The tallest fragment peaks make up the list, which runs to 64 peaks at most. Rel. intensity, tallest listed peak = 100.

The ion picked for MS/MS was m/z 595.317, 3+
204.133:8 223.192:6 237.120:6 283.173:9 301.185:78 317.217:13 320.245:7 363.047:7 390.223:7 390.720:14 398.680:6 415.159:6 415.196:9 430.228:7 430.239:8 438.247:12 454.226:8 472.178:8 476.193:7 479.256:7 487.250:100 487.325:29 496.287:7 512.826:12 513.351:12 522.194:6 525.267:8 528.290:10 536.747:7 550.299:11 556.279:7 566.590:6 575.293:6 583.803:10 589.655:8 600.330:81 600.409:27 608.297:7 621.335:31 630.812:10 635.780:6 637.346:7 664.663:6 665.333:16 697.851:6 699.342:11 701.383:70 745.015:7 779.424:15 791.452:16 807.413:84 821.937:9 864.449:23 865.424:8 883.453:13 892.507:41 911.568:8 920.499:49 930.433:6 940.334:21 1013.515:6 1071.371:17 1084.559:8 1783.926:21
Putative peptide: AAIIHDWLYTIGEPGK
Assignment confidence: 99%
Elemental formula: C84H126N20O23 | Theoretical neutral mass: 1782.9305 Da | Explained intensity: 60% | Bond coverage: 9 of 15 | Organism: Caulobacter vibrioides | Precursor neutral mass: 1782.929 Da | Residues whose order the peaks leave open: A1-D6, G15-K16
Interpreted peaks:
ion	m/z
y2	204.133
y3	301.185
y4	430.228
y5	487.250
y6	600.330
y7	701.383
y8	864.449
b6	621.335
b7	807.413
b8	920.499
y3-H2O	283.173
y11-H2O++	630.812
y12-H2O++	699.342
b10-H2O++	583.803
a7	779.424
a8	892.507
p	1783.926
internal DWL	415.196

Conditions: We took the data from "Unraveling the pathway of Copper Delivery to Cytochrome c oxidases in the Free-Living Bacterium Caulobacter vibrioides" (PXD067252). Taxon: Caulobacter vibrioides NA1000. Digestion was done with trypsin. Acquisition instrument: timsTOF Pro.